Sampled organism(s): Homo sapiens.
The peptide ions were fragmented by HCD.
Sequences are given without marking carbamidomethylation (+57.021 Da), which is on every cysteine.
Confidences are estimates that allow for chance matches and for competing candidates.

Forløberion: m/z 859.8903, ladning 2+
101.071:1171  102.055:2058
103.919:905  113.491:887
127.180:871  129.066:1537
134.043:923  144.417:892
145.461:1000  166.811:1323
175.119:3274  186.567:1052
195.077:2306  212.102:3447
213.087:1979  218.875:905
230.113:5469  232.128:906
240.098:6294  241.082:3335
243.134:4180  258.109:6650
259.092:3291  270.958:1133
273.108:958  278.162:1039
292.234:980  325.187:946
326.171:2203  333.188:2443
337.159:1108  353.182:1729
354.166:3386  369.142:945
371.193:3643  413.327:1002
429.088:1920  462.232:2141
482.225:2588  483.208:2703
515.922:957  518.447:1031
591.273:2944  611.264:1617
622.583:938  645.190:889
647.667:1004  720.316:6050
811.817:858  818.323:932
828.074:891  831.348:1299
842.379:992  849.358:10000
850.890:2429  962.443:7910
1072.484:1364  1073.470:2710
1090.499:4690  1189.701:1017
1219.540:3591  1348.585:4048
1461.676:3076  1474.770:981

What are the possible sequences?
1) QELEEQLEEEESAR (confidence 99%)

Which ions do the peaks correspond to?
175.119 y1, 333.188 y3, 462.232 y4, 591.273 y5, 720.316 y6, 849.358 y7, 962.443 y8, 1090.499 y9, 1219.540 y10, 1348.585 y11, 1461.676 y12, 258.109 b2, 371.193 b3, 831.348 y7-H2O, 1072.484 y9-H2O, 1073.470 y9-NH3, 240.098 b2-H2O, 241.082 b2-NH3, 353.182 b3-H2O, 354.166 b3-NH3, 482.225 b4-H2O, 483.208 b4-NH3, 611.264 b5-H2O, 101.071 a1, 230.113 a2, 850.890 precursor-H2O^2+, 243.134 internal EL, 259.092 internal EE, 102.055 E immonium

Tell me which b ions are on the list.
b2 and b3.

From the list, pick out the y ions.
y1, y3, y4, y5, y6, y7, y8, y9, y10, y11 and y12.

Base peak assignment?
m/z 849.358 is labelled y7, which refers to the last 7 residues (EEEESAR), charge 1+.